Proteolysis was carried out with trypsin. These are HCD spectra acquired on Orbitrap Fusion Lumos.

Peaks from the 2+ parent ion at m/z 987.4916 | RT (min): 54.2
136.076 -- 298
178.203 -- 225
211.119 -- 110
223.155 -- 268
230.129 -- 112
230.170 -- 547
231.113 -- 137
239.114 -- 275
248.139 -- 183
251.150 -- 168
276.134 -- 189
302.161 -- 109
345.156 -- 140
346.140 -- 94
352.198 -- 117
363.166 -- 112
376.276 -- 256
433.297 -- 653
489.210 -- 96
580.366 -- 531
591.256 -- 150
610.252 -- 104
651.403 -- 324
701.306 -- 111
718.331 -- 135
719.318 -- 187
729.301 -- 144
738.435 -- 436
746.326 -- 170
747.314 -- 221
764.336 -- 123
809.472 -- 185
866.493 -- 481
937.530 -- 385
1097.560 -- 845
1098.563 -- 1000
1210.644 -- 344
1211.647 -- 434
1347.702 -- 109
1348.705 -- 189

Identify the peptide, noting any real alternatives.
  QFSYTHIC[Carbamidomethyl]AGASAFGK[TMT6plex] | 0.99

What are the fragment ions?
y1 +K[TMT6plex] (376.276), y2 +G (433.297), y3 +F (580.366), y4 +A (651.403), y5 +S (738.435), y6 +A (809.472), y7 +G (866.493), y8 +A (937.530), y9 +C[Carbamidomethyl] (1097.560), y10 +I (1210.644), y11 +H (1347.702), b2 +QF (276.134), b3 +S (363.166), b6 +YTH (764.336), b3-H2O (345.156), b3-NH3 (346.140), b5-NH3 (610.252), b6-H2O (746.326), b6-NH3 (747.314), a2 (248.139), TH-CO internal (211.119), HI-CO internal (223.155), TH internal (239.114), HI internal (251.150), THI internal (352.198), SYTH internal (489.210), imm(Y) (136.076), whole tag (230.170), y9 M+1 (1098.563), y10 M+1 (1211.647)

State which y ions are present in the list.
y1, y2, y3, y4, y5, y6, y7, y8, y9, y10 and y11.

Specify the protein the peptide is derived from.
Electron transfer flavoprotein subunit alpha, mitochondrial (Etfa, Q99LC5), residues 102 to 117.